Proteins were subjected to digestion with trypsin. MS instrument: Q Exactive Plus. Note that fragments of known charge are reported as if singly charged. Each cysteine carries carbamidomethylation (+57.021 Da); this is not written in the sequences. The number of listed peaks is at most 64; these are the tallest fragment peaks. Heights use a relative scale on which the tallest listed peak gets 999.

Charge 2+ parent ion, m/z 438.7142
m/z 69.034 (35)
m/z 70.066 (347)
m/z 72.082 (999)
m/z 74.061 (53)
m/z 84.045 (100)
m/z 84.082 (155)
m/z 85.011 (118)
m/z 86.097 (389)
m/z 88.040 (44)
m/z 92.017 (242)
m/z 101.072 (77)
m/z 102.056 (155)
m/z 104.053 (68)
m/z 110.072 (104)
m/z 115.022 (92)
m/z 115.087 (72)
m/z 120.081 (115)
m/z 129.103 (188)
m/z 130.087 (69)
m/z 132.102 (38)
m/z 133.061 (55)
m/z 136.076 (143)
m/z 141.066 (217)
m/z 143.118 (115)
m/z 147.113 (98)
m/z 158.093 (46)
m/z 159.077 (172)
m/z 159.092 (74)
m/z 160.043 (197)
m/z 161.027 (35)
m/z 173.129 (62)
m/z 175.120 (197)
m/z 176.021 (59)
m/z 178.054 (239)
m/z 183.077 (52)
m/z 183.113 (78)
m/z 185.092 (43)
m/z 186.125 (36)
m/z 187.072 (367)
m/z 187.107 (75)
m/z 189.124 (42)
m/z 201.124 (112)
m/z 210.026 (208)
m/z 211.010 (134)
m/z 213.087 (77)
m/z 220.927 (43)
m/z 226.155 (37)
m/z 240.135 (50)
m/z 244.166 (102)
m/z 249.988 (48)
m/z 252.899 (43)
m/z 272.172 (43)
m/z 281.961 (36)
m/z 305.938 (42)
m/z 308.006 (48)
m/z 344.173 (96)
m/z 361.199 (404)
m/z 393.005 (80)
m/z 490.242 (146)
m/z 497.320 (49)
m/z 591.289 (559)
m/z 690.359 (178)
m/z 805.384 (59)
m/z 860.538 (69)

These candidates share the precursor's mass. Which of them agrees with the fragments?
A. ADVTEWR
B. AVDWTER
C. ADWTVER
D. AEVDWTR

Answer: A (ADVTEWR). Matched fragment ions of the b and y series: 7 for A, 3 for B, 4 for C and 2 for D.

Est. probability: 0.99
What each peak is: V immonium = 72.082 | T immonium = 74.061 | E-H2O immonium = 84.045 | D immonium = 88.040 | E immonium = 102.056 | y1-NH3 = 158.093 | a2 = 159.077 | W immonium = 159.092 | y1 = 175.120 | b2 = 187.072 | y2-NH3 = 344.173 | y2 = 361.199 | y3 = 490.242 | y4 = 591.289 | y5 = 690.359 | y6 = 805.384